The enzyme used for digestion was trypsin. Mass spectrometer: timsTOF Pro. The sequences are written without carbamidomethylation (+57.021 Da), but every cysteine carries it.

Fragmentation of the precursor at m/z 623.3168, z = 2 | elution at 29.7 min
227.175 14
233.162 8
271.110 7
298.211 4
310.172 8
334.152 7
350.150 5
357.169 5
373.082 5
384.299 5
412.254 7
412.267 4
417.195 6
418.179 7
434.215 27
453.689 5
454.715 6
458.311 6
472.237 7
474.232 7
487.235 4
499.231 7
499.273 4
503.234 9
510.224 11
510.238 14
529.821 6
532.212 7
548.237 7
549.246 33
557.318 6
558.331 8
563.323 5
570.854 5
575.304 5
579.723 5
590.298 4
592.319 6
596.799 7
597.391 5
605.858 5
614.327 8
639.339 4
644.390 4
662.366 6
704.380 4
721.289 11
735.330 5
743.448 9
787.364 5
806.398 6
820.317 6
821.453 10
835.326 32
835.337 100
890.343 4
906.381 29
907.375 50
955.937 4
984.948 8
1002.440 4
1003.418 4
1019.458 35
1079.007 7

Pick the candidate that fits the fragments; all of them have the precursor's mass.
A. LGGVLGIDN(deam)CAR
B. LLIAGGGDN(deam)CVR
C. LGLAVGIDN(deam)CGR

B (LLIAGGGDN(deam)CVR). How many b and y ions match? 0 for A, 10 for B and 0 for C.

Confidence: very strong, 99%
Annotation:
| m/z | ion |
|---|---|
| 434.215 | y3 |
| 549.246 | y4 |
| 721.289 | y6 |
| 835.337 | y8 |
| 418.179 | y8^2 |
| 906.381 | y9 |
| 453.689 | y9^2 |
| 1019.458 | y10 |
| 510.238 | y10^2 |
| 227.175 | b2 |
| 417.195 | y3-NH3 |
| 532.212 | y4-NH3 |
| 1002.440 | y10-NH3 |
| 298.211 | internal-LIA |